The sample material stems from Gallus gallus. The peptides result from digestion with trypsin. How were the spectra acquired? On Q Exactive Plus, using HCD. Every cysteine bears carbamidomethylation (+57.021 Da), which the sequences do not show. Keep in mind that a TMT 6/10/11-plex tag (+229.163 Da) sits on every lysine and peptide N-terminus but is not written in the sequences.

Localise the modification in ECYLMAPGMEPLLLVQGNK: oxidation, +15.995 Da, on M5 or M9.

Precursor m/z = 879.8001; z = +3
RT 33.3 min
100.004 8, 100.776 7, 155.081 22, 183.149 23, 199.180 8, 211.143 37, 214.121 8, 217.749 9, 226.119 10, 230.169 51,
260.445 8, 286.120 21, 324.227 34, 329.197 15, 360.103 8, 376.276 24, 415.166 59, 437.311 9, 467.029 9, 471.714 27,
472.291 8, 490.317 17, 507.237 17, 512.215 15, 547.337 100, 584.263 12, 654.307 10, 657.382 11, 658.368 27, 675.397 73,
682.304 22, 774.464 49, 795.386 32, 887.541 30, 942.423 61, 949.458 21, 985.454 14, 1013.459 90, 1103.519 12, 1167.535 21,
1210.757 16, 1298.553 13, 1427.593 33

Modified at M5: ECYLM(ox)APGMEPLLLVQGNK. b5 at 942.423, b6 at 1013.459 and b8 at 1167.535: consistent with M5, not with M9.

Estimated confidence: 0.99
Annotated peaks:
y1 +K 376.276
y2 +N 490.317
y3 +G 547.337
y4 +Q 675.397
y5 +V 774.464
y6 +L 887.541
y9 +PLL 1210.757
b3 +ECY 682.304
b4 +L 795.386
b5 +M(ox) 942.423
b6 +A 1013.459
b8 +PG 1167.535
y4-H2O 657.382
y4-NH3 658.368
b6-CH4SO 949.458
a3 654.307
int(PG) 155.081
int(PL-CO) 183.149
int(PL) 211.143
int(APG) 226.119
int(PGM) 286.120
int(PLL) 324.227
int(PGME) 415.166
int(PLLL) 437.311
int(PGMEP) 512.215
intact tag 230.169